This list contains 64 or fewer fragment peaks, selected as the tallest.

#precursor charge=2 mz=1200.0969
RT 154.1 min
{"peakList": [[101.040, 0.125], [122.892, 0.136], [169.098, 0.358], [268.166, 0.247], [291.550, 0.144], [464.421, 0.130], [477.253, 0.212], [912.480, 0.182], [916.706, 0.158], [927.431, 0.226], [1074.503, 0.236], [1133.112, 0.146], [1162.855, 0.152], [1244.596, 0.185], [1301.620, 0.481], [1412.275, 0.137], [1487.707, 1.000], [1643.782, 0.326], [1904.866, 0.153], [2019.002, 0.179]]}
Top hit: APVLGGNFGVWGGLFSTFDC[+57.0215]AVK
Est. probability: 0.90
Lower-ranked matches: -
Mods: carbamidomethylation on C20
Mass error: +0.5 ppm
Intensity explained: 73%
Cleavages seen: 10 of 22
From protein: Mitochondrial import inner membrane translocase subunit TIM17 (TIM17, P39515)
Protein positions: 58-80
Taxon: Saccharomyces cerevisiae
Observed mass: 2398.179 Da
Residues the ladder does not order: A1-P2, L4-G6, N7-F8, G9-V10, G13-L14, S16-D19, C20-K23
Marked peaks: 477.25 [y4] | 927.43 [y8] | 1074.50 [y9 +F] | 1244.60 [y11 +GL] | 1301.62 [y12 +G] | 1487.71 [y13 +W] | 1643.78 [y15 +GV] | 1904.87 [y17 +NF] | 169.10 [b2 +AP] | 268.17 [b3 +V] | 912.48 [b10]

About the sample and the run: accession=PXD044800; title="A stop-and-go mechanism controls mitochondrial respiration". Species of origin: Saccharomyces cerevisiae. Sample conditions: material: mitochondria. Proteins were subjected to digestion with trypsin. MS instrument: Orbitrap Exploris 480.